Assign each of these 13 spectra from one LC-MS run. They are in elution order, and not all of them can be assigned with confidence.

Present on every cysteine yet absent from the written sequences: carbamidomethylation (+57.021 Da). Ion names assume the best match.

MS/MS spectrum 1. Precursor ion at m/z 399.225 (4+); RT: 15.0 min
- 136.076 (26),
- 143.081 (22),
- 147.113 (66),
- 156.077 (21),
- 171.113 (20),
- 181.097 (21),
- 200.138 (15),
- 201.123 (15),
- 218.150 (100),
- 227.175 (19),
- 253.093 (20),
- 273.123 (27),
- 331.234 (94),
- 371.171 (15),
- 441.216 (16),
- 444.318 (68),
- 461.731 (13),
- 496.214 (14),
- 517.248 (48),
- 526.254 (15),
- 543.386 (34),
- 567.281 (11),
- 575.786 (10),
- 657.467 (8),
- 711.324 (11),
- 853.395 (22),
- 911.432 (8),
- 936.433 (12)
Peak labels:
m/z 147.113: y1
m/z 218.150: y2
m/z 331.234: y3
m/z 444.318: y4
m/z 543.386: y5
m/z 143.081: b2
m/z 853.395: b8
m/z 526.254: b10(2+)
m/z 575.786: b11(2+)
m/z 200.138: y2-H2O
m/z 201.123: y2-NH3
m/z 517.248: b10-H2O(2+)
m/z 227.175: IL internal
Plausible peptides:
1. AAMEHKGQPTVILAK | 0.99
Elemental formula: C70H120N20O20S
Intensity explained: 69%

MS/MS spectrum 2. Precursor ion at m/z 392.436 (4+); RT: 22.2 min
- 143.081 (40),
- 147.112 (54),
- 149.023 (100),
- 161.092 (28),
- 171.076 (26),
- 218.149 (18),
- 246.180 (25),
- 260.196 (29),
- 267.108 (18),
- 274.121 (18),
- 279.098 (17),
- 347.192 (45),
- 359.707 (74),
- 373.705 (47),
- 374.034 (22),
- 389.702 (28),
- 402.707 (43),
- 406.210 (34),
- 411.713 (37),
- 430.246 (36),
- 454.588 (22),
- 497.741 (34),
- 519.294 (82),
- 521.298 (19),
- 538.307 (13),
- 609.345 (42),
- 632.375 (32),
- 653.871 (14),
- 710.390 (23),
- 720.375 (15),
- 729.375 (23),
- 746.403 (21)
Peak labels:
m/z 147.112: y1
m/z 218.149: y2
m/z 347.192: y3
m/z 497.741: y8(2+)
Plausible peptides:
1. TDQDIHELMHEAK | 0.90
Elemental formula: C65H103N19O24S
Intensity explained: 14%

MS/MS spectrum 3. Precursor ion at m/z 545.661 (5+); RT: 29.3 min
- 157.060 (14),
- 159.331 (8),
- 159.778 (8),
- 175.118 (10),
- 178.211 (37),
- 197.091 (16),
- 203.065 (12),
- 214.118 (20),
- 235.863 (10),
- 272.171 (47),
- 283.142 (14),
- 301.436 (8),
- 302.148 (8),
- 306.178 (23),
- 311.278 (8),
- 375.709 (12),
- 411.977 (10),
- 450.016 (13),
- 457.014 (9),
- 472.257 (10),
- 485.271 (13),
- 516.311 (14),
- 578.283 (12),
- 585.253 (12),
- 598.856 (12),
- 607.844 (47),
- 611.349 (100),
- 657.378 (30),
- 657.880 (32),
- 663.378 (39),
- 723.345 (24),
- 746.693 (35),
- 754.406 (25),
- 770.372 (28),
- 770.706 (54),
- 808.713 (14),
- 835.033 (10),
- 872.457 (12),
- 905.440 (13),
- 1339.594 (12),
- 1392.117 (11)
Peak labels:
m/z 175.118: y1
m/z 272.171: y2
m/z 611.349: y5
m/z 306.178: y5(2+)
m/z 872.457: y7
m/z 905.440: y15(2+)
m/z 746.693: y19(3+)
m/z 770.372: y20(3+)
m/z 808.713: y21(3+)
m/z 214.118: b2
m/z 197.091: b2-NH3
m/z 283.142: b3-H2O
m/z 472.257: NFPI internal
m/z 770.706: y20(3+) M+1
Plausible peptides:
1. VNSDAADELHVHSNPEHNFPIEPR | 0.90
Elemental formula: C117H174N36O40
Intensity explained: 47%

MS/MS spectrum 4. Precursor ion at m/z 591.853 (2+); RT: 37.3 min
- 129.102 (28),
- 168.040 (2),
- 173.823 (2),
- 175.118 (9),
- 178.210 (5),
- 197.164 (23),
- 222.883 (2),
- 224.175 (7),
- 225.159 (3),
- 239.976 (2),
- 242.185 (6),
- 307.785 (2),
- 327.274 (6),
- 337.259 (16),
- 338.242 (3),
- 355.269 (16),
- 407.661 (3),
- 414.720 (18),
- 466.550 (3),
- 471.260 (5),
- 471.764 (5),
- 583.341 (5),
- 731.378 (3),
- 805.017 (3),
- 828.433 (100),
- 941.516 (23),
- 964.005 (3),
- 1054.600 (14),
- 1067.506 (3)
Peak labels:
m/z 175.118: y1
m/z 731.378: y5
m/z 828.433: y6
m/z 414.720: y6(2+)
m/z 941.516: y7
m/z 471.260: y7(2+)
m/z 1054.600: y8
m/z 242.185: b2
m/z 355.269: b3
m/z 224.175: b2-H2O
m/z 225.159: b2-NH3
m/z 337.259: b3-H2O
m/z 338.242: b3-NH3
m/z 327.274: a3
m/z 583.341: precursor-NH3(2+)
m/z 471.764: y7(2+) M+1
Plausible peptides:
1. KLLPQEWLR | 0.99
Elemental formula: C56H91N15O13
Intensity explained: 75%

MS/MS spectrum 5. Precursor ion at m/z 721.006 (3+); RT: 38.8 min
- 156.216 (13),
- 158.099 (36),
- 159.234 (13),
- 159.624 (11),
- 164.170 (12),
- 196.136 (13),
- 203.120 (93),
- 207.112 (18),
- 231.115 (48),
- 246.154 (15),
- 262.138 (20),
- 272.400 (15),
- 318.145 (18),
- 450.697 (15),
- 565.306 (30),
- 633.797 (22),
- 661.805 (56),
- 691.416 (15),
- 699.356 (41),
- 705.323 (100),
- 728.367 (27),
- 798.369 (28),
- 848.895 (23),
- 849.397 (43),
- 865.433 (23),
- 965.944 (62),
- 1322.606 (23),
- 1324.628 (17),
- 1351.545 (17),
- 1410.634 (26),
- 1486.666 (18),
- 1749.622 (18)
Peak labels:
m/z 565.306: y5
m/z 728.367: y6
m/z 865.433: y7
m/z 1322.606: y12
m/z 661.805: y12(2+)
m/z 705.323: y13(2+)
m/z 798.369: y15(2+)
m/z 848.895: y16(2+)
m/z 965.944: y18(2+)
m/z 231.115: b2
m/z 318.145: b3
m/z 203.120: a2
m/z 849.397: y16(2+) M+1
Plausible peptides:
1. MVSFTSVSGPSTDHYGAYVR | 0.90
Elemental formula: C95H141N25O31S
Intensity explained: 62%

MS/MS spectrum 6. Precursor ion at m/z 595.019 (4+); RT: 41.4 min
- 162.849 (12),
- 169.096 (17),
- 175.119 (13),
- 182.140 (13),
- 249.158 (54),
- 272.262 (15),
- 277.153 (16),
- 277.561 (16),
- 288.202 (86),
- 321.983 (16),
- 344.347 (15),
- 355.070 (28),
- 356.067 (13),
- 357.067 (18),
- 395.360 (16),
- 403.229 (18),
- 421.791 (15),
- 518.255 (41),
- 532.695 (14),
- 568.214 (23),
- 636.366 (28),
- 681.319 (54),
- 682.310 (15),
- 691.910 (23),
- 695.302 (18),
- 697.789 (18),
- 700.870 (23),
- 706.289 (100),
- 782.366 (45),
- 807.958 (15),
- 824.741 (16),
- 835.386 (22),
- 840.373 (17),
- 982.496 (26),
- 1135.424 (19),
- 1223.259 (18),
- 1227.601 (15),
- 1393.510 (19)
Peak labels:
m/z 175.119: y1
m/z 288.202: y2
m/z 403.229: y3
m/z 518.255: y4
m/z 681.319: y5
m/z 782.366: y6
m/z 277.153: b2
m/z 706.289: b12(2+)
m/z 835.386: y7-H2O
m/z 249.158: a2
Plausible peptides:
1. YLADEHDHDLSDLATYDDIR | 0.90
Elemental formula: C102H149N27O39
Intensity explained: 47%

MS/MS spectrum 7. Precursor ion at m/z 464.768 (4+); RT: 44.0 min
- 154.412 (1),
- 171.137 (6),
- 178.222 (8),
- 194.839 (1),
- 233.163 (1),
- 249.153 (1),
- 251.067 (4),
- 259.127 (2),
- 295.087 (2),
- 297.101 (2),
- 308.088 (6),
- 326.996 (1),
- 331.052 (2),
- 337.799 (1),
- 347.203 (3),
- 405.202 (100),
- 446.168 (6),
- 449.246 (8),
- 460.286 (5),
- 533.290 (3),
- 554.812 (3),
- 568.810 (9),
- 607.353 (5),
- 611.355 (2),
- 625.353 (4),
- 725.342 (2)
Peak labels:
m/z 347.203: y3
m/z 460.286: y4
m/z 607.353: y5
m/z 449.246: b8(2+)
m/z 533.290: b10(2+)
m/z 568.810: b11(2+)
m/z 625.353: b12(2+)
Plausible peptides:
1. RLRADGIDAPALFLTAR | 0.90
Elemental formula: C82H138N26O23
Intensity explained: 20%

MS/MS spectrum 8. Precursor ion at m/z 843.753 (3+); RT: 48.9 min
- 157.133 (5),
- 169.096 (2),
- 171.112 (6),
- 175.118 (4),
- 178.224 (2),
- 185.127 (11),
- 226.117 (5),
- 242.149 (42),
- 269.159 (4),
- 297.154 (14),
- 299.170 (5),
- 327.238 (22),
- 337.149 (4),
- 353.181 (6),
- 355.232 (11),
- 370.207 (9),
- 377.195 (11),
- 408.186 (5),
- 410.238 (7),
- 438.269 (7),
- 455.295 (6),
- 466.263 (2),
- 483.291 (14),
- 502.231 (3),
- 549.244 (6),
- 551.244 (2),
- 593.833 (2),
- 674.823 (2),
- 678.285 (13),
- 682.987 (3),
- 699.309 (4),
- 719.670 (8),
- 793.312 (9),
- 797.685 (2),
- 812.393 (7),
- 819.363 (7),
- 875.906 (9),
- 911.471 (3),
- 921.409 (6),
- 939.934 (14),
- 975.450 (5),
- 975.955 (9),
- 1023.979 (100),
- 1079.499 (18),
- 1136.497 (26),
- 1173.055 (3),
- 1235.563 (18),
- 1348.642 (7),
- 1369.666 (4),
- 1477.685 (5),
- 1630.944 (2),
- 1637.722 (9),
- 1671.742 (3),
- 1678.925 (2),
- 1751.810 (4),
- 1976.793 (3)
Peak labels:
m/z 175.118: y1
m/z 377.195: y3
m/z 549.244: y5
m/z 678.285: y6
m/z 793.312: y7
m/z 921.409: y8
m/z 1136.497: y10
m/z 1235.563: y11
m/z 1348.642: y12
m/z 674.823: y12(2+)
m/z 1477.685: y13
m/z 1637.722: y14
m/z 819.363: y14(2+)
m/z 875.906: y15(2+)
m/z 939.934: y17(2+)
m/z 975.450: y18(2+)
m/z 1023.979: y19(2+)
m/z 1173.055: y22(2+)
m/z 185.127: b2
m/z 242.149: b3
m/z 355.232: b4
m/z 483.291: b5
m/z 1079.499: y20-NH3(2+)
m/z 466.263: b5-NH3
m/z 157.133: a2
m/z 327.238: a4
m/z 455.295: a5
m/z 169.096: PA internal
m/z 171.112: GL internal
m/z 226.117: QP internal
m/z 297.154: QPA internal
m/z 299.170: GLQ internal
m/z 370.207: AGLQ internal
m/z 410.238: LQPA internal
m/z 502.231: CEIV internal
m/z 975.955: y18(2+) M+1
Plausible peptides:
1. LAGLQPAGAICEIVSQKDEGDMAR | 0.99
Elemental formula: C105H177N31O37S2
Intensity explained: 85%

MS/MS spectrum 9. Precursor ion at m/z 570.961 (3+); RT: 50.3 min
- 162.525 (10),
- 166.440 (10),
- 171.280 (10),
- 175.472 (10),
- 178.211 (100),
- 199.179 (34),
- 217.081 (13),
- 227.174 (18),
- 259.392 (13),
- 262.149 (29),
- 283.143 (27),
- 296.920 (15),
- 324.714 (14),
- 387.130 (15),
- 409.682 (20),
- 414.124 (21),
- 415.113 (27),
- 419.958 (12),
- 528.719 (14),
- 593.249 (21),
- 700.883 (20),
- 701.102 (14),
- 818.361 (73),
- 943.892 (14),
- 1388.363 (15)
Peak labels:
m/z 262.149: y2
m/z 593.249: y5
m/z 818.361: y7
m/z 409.682: y7(2+)
m/z 227.174: b2
m/z 199.179: a2
Plausible peptides:
1. LIIATAYFPQSEDSR | 0.90
Elemental formula: C77H119N19O25
Intensity explained: 34%

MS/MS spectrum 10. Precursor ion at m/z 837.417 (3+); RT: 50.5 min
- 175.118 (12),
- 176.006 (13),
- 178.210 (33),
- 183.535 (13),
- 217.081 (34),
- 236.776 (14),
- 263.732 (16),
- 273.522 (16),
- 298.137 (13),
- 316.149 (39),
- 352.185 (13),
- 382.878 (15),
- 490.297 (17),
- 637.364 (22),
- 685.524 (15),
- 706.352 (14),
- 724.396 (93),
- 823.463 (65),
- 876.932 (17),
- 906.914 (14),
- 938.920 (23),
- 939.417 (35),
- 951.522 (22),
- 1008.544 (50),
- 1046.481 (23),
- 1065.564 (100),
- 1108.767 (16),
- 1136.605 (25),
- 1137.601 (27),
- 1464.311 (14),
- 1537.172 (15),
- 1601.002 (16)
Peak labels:
m/z 175.118: y1
m/z 490.297: y4
m/z 637.364: y5
m/z 724.396: y6
m/z 823.463: y7
m/z 951.522: y9
m/z 1008.544: y10
m/z 1065.564: y11
m/z 1136.605: y12
m/z 217.081: b2
m/z 316.149: b3
m/z 298.137: b3-H2O
m/z 1137.601: y12 M+1
Plausible peptides:
1. SEVLNSTLEDQSAAGGGAVSFTTLR | 0.90
Elemental formula: C105H172N30O41
Intensity explained: 61%

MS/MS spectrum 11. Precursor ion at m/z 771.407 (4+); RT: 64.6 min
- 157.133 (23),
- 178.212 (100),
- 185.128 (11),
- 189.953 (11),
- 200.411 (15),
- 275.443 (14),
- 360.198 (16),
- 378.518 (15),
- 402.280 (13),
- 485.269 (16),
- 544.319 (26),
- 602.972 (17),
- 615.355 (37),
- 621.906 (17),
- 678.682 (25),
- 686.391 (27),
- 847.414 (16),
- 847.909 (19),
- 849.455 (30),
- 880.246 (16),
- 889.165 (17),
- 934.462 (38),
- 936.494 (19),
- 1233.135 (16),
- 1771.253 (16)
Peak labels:
m/z 360.198: y4
m/z 544.319: y6
m/z 615.355: y7
m/z 686.391: y8
m/z 849.455: y9
m/z 936.494: y10
Plausible peptides:
1. GVPCLIAIDQDPKGEGQALALSYAAAIGGAR | 0.60
2. something unlisted | 0.40

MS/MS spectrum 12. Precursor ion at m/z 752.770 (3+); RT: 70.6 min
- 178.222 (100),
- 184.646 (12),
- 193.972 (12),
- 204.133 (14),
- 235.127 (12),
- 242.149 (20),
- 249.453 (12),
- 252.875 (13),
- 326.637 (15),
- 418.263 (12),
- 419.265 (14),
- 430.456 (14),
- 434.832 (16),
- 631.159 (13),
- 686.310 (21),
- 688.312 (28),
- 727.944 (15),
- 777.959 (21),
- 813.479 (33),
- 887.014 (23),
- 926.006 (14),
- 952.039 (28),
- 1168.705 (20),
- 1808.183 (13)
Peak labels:
m/z 204.133: y2
m/z 418.263: y4
m/z 1168.705: y11
m/z 777.959: y15(2+)
m/z 813.479: y16(2+)
m/z 887.014: y17(2+)
m/z 242.149: b3
Plausible peptides:
1. IGAIEFATTIAPGLRDVLLTGK | 0.90
Elemental formula: C103H174N26O30
Intensity explained: 29%

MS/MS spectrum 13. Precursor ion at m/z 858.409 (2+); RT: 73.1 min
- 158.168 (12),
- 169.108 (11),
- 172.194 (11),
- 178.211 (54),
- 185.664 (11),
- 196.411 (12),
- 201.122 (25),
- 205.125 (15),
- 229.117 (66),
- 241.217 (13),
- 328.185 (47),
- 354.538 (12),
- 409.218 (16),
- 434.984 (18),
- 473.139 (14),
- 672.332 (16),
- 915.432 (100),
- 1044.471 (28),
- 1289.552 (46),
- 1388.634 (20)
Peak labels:
m/z 409.218: y3
m/z 915.432: y7
m/z 1044.471: y8
m/z 1289.552: y10
m/z 1388.634: y11
m/z 229.117: b2
m/z 328.185: b3
m/z 672.332: b6
m/z 201.122: a2
Plausible peptides:
1. DLVVNMEPFFDAYR | 0.90
Elemental formula: C79H114N18O23S
Intensity explained: 67%

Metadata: Organism: Mycolicibacterium smegmatis. Experimental condition: material: cells; genotype: wild type (untagged); time: stationary phase (24 h); medium: Middlebrook 7H9 with 0.2% glycerol and 0.05% Tween 80; extract: anti-FLAG immunoprecipitation eluate. Protein digestion was performed with trypsin. Fragment spectra were generated by HCD and measured on Orbitrap Fusion Lumos.